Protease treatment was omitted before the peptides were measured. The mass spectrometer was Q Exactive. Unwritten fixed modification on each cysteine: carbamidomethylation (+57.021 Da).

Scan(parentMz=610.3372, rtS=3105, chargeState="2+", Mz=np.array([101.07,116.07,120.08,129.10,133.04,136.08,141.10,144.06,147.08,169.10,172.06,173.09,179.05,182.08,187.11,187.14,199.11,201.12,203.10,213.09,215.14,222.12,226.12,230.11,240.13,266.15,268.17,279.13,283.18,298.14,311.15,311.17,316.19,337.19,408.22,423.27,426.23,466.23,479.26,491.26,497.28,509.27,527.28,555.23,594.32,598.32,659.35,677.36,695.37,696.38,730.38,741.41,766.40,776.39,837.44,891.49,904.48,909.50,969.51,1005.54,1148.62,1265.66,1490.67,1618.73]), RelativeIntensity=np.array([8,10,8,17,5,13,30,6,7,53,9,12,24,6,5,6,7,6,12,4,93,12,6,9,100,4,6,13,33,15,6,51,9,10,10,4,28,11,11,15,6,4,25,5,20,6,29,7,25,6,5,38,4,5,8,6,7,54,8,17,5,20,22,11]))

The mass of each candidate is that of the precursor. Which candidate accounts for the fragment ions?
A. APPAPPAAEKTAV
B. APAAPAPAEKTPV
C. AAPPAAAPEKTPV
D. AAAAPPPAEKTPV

Answer: B
Matched b and y ions by option: 4 for A, 13 for B, 11 for C and 8 for D.

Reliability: 0.99
Peak annotations:
  215.14 y2
  316.19 y3
  741.41 y7
  909.50 y9
  1148.62 y12
  169.10 b2
  240.13 b3
  311.17 b4
  408.22 b5
  479.26 b6
  776.39 b9
  904.48 b10
  1005.54 b11
  891.49 y9-18
  222.12 b3-18
  141.10 a2
  283.18 a4
  199.11 TP internal
  266.15 PAP internal
  298.14 PAE internal
  337.19 PAAP internal
  426.23 PAEK internal
  466.23 PAPAE internal
  527.28 PAEKT internal
  594.32 PAPAEK internal